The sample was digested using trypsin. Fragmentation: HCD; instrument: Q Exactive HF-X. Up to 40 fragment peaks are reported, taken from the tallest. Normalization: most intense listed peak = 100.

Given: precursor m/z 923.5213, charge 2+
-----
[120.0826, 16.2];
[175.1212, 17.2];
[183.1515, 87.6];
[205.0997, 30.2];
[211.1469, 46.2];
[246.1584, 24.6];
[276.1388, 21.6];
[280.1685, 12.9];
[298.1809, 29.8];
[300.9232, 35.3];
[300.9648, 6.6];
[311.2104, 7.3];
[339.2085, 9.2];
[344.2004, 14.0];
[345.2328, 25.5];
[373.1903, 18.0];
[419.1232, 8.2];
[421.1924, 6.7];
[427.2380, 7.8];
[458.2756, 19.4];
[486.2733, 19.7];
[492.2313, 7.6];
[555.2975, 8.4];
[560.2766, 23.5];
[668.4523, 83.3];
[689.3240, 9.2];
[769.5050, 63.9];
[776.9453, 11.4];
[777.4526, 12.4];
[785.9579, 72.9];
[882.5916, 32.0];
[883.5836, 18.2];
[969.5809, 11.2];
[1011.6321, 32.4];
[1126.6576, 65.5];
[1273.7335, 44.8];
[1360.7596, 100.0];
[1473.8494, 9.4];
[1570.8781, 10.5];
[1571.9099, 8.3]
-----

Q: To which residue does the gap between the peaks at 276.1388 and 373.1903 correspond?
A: They sit 97.0515 apart, and that matches proline (P) (residue mass 97.0528).

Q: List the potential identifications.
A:
#1 FGAPISFDELTPLLVAR 99%

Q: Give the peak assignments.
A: 120.0826 immonium F, 175.1212 y1, 183.1515 int. PI-CO, 205.0997 b2, 211.1469 int. PI, 246.1584 y2, 276.1388 b3, 280.1685 int. PIS-H2O, 298.1809 int. PIS, 339.2085 int. GAPI, 345.2328 y3, 373.1903 b4, 486.2733 b5, 555.2975 b6-H2O, 560.2766 int. PISFD, 668.4523 y6, 689.3240 int. PISFDE, 769.5050 y7, 776.9453 y14-H2O++, 777.4526 y14-NH3++, 785.9579 y14++, 882.5916 y8, 1011.6321 y9, 1126.6576 y10, 1273.7335 y11, 1360.7596 y12, 1473.8494 y13, 1570.8781 y14

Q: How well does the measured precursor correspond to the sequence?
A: With a calculated m/z of 923.5091, the error comes to +13.2 ppm.

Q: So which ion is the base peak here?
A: m/z: 1360.7596 | Ion: y12 | Description: the last 12 residues (SFDELTPLLVAR), charge 1+

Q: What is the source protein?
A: Metallophosphoesterase family protein (KII88_03395, A0AB35FYE5, Leuconostoc gelidum), residues 168 to 184 (shared; other genes: 2).

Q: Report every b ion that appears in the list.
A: b2, b3, b4 and b5.